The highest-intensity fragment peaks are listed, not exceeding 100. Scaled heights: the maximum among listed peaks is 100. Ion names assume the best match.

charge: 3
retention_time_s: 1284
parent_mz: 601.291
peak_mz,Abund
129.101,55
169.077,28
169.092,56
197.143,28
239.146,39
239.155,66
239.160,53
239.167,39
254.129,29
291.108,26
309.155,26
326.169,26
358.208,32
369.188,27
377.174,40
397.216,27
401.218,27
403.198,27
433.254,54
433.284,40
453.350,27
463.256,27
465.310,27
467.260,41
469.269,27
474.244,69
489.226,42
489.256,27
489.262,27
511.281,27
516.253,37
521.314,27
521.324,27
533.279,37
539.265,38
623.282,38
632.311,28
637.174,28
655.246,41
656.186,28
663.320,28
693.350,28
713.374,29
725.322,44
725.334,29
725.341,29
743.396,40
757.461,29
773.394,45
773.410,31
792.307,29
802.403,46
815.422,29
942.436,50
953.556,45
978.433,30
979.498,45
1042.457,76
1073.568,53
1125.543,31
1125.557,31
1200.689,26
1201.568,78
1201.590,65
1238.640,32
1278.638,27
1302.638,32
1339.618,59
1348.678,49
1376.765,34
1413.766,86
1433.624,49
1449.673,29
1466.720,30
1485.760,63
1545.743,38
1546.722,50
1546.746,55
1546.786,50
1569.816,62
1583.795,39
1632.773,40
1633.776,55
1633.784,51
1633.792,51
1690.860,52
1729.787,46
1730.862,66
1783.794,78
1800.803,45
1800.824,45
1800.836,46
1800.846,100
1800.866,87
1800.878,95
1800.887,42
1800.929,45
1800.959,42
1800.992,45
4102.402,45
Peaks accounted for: y6 at 725.341 | y9 at 1042.457 | y11 at 1302.638 | y12 at 1449.673 | y13 at 1546.746 | y13+++ at 516.253 | y14 at 1633.776 | y4-CH4SO at 489.262 | y10-CH4SO at 1125.543
ID: APSPFLFSETTAM[Oxidation]KCR
Posterior probability: 0.90
Molecular formula: C79H124N20O24S2
Intensity explained: 9%
Cleavages seen: 6 of 15
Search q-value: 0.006
Protein's organism: Homo sapiens

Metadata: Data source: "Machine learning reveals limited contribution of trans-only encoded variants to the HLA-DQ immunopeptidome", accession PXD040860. The sample was taken from Homo sapiens. Conditions of this sample: run type: fraction series; strain: IHW09052; material: HLA-homozygous B lymphoblastoid cells; medium: RPMI with 15% fetal bovine serum and sodium pyruvate; extract: HLA-DQ-bound peptides (SPVL3 antibody affinity eluate); fraction: RP-HPLC fraction 23. The peptides were not produced by a protease digestion step. Mass spectrometer used: TripleTOF 5600.